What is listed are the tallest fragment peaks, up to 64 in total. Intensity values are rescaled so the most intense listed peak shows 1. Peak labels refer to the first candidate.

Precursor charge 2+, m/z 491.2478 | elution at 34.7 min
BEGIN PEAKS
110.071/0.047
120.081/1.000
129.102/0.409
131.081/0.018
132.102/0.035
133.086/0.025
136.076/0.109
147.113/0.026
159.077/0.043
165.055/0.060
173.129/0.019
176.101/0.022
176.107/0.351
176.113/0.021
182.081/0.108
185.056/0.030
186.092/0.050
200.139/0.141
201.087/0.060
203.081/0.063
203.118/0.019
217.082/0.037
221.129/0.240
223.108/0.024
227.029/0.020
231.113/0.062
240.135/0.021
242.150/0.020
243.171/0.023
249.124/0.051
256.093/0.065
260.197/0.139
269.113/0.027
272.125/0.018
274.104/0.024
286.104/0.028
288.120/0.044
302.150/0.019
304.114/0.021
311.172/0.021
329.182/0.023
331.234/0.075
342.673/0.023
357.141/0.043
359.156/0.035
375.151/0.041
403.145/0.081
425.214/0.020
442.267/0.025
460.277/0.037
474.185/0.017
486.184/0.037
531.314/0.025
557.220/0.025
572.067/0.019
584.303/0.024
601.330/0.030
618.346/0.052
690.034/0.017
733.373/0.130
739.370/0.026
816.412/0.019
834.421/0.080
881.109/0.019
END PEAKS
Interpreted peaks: 120.081 immonium F, 131.081 SA-CO internal, 132.102 y1+, 159.077 SA internal, 200.139 AK internal, 201.087 AE internal, 217.082 TD internal, 221.129 a2+, 231.113 b2-H2O+, 243.171 y2-NH3+, 249.124 b2+, 256.093 DSA-H2O internal, 260.197 y2+, 272.125 AEA internal, 274.104 DSA internal, 286.104 TDS-H2O internal, 288.120 SAE internal, 304.114 TDS internal, 311.172 EAK-H2O internal, 329.182 EAK internal, 331.234 y3+, 359.156 SAEA internal, 375.151 TDSA internal, 403.145 DSAE internal, 442.267 y4-H2O+, 460.277 y4+, 531.314 y5+, 618.346 y6+, 733.373 y7+, 816.412 y8-H2O+, 834.421 y8+
Possible identities:
1. FTDSAEAKL, probability 99%
Modified residues: none
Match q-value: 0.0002
Protein match: N-acetylneuraminate lyase (NPL, Q9BXD5)
Protein's organism: Homo sapiens
Residues the ladder does not order: none

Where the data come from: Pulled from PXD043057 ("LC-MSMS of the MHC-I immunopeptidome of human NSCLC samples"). Organism(s): Homo sapiens. Experimental condition: material: lung tumor tissue; clinical group: non-small cell lung carcinoma; extract: MHC class I immunoprecipitation (W6/32), eluted peptides. Protease treatment was omitted before the peptides were measured. Recorded on orbitrap.